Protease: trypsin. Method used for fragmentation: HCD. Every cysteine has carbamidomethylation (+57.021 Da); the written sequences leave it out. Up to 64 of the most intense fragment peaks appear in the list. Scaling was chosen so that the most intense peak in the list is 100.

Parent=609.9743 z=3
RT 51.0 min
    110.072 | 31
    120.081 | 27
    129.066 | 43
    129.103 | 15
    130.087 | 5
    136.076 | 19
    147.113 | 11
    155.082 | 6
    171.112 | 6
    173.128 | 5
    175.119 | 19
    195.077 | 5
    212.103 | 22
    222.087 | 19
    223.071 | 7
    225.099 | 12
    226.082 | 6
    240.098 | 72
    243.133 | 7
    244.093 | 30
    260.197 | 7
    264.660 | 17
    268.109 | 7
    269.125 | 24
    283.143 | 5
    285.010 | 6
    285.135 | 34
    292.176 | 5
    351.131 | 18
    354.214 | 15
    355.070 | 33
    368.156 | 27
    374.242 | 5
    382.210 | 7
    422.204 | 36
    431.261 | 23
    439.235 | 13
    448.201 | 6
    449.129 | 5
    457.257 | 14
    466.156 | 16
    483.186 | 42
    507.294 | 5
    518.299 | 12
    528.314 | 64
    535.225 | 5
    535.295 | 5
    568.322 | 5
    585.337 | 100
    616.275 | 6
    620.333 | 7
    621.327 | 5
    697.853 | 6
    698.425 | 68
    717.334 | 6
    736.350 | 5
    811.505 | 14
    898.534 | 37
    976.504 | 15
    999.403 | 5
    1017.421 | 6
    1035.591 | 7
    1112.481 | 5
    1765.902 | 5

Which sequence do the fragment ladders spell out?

The 3+ precursor ion, m/z 609.9743, has neutral mass 1826.901 Da.

Here is the y series, read from the C-terminus and starting from water plus a proton (19.018):
y1 147.113: +128.095 = K
y2 260.197: +113.084 = L/I
y3 374.242: +114.045 = N
y4 431.261: +57.019 = G
y5 528.314: +97.053 = P
y6 585.337: +57.023 = G
y7 698.425: +113.088 = L/I
y8 811.505: +113.080 = L/I
y9 898.534: +87.029 = S
y10 1035.591: +137.057 = H
Remainder from the last y ion to MH+: 792.32 = a gap that this step does not resolve

b ions: N-terminus first, starting mass one proton (1.007):
b? 240.098: +239.091 = a gap that this step does not resolve
b? 368.156: +128.058 = Q
b? 483.186: +115.030 = D

b 483.186 plus y 1035.591 differs from the neutral mass plus two protons by 310.14 = a mass that would fit F + Y

Result: [239.091 Da]QD[310.14 Da]HSLLGPGNLK, incomplete where a mass is shown. Mass does not tell L from I, so L stands for either.

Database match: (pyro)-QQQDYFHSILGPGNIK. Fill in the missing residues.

- (pyro)-QQ: calculated 239.091, observed 239.091
- YF: calculated 310.132, observed 310.14
The whole peptide comes to 1826.895 Da, against 1826.901 measured.

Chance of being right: 99%
Ion assignments: 585.337 is y6+ | 240.098 is b2+ | 698.425 is y7+ | 528.314 is y5+ | 483.186 is b4+ | 898.534 is y9+ | 285.135 is internal FH | 110.072 is imm H | 244.093 is internal QD | 120.081 is imm F | 368.156 is b3+ | 269.125 is internal PGN | 431.261 is y4+ | 212.103 is a2+ | 136.076 is imm Y | 222.087 is b2-H2O+ | 351.131 is b3-NH3+ | 264.660 is y5++ | 466.156 is b4-NH3+ | 129.103 is y1-H2O+ | 811.505 is y8+ | 225.099 is internal HS | 518.299 is y10++ | 147.113 is y1+ | 1035.591 is y10+ | 382.210 is internal PGNI | 260.197 is y2+ | 223.071 is b2-NH3+ | 448.201 is internal YFH | 155.082 is internal GP | 171.112 is internal LG | 374.242 is y3+ | 1112.481 is b9-H2O+ | 999.403 is b8-H2O+ | 130.087 is y1-NH3+